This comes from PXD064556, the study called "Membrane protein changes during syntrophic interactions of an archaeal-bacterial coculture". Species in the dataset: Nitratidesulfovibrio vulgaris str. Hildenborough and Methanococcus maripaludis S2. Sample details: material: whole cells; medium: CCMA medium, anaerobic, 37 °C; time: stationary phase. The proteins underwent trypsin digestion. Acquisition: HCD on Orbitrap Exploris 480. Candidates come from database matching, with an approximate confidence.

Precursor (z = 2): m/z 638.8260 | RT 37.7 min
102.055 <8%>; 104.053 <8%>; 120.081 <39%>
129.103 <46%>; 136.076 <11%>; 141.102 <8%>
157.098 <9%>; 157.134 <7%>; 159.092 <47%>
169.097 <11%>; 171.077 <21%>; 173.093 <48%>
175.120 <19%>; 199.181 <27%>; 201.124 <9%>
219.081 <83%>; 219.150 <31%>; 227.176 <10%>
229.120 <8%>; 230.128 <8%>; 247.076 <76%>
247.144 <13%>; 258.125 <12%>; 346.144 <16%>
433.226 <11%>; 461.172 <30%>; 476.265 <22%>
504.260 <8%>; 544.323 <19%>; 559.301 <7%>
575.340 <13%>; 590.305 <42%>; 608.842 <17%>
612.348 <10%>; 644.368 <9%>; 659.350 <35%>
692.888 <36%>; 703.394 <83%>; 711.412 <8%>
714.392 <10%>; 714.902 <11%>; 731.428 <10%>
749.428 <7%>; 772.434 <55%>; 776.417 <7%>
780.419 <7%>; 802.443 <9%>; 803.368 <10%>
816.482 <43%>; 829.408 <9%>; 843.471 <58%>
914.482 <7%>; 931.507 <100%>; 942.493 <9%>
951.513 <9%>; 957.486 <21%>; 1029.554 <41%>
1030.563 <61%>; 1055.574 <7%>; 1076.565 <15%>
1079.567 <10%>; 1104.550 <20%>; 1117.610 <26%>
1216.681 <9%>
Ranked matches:
#1 DMVDIINRFPG, 99%
Monoisotopic mass: 1275.6282 Da | Precursor error: +7.3 ppm | Bonds covered: 8 of 10 | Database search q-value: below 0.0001 | From protein: Pyridoxine 5'-phosphate synthase (pdxJ, Q3V891) | Location: 231-241 | Species: Nitratidesulfovibrio vulgaris | Observed mass: 1275.637 Da | Order taken from the database: D1-M2, P10-G11
Annotation:
M immonium 104.053
F immonium 120.081
y2 173.093
int(II-28) 199.181
int(DI-28) 201.124
a2 219.081
int(II) 227.176
int(DI) 229.120
b2 247.076
b3 346.144
b4 461.172
y4 476.265
y5 590.305
y6 703.394
y7 816.482
y8-17 914.482
y8 931.507
b8 957.486
y9 1030.563
a9 1076.565
b9 1104.550
Apparently also in the isolation window: VFWALDANLAR (2+), giving y1 175.120, b2 247.144, b3 433.226, b4 504.260, y5 544.323, y6 659.350, y7 772.434, y8 843.471, y9 1029.554